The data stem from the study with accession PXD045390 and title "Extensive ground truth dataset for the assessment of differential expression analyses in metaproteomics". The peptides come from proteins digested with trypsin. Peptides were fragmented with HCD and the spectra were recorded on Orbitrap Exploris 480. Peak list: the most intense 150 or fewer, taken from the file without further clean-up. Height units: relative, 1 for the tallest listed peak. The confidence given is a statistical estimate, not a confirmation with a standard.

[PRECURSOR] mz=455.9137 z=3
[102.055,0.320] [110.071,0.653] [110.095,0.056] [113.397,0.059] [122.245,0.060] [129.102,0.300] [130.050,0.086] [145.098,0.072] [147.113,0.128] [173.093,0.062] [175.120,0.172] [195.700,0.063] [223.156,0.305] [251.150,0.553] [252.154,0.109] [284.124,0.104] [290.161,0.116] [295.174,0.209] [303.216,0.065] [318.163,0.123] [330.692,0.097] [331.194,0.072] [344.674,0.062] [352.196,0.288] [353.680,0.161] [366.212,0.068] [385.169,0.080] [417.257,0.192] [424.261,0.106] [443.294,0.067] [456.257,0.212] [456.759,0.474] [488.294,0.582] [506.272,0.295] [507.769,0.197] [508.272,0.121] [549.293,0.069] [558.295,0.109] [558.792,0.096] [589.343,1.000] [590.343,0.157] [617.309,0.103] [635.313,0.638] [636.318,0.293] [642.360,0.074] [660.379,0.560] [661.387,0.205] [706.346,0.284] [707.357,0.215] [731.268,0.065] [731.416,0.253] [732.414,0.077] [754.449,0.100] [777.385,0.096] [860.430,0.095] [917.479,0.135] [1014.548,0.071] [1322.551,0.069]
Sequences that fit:
#1 HLTPGEAATANKR | secure
Matched intensity: 80%
Bonds covered: 11 of 12
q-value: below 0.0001
Identified fragments: imm E = 102.055, imm H = 110.071, internal-AT-CO = 145.098, internal-AT = 173.093, y(1) = 175.120, a(2) = 223.156, b(2) = 251.150, b(2) M+1 = 252.154, internal-PGE = 284.124, y(5)++ = 295.174, y(2) = 303.216, b(6)++ = 318.163, y(6)++ = 330.692, y(6)++ M+1 = 331.194, b(7)-H2O++ = 344.674, b(3) = 352.196, b(7)++ = 353.680, y(7)++ = 366.212, internal-TPGE = 385.169, y(3) = 417.257, y(4) = 488.294, b(5) = 506.272, y(10)++ = 507.769, y(10)++ M+1 = 508.272, y(11)-H2O++ = 549.293, y(11)++ = 558.295, y(11)++ M+1 = 558.792, y(5) = 589.343, y(5) M+1 = 590.343, b(6)-H2O = 617.309, b(6) = 635.313, b(6) M+1 = 636.318, y(6)-H2O = 642.360, y(6) = 660.379, y(6) M+1 = 661.387, b(7) = 706.346, y(7) = 731.416, y(7) M+1 = 732.414, b(8) = 777.385, b(9)-H2O = 860.430, y(9) = 917.479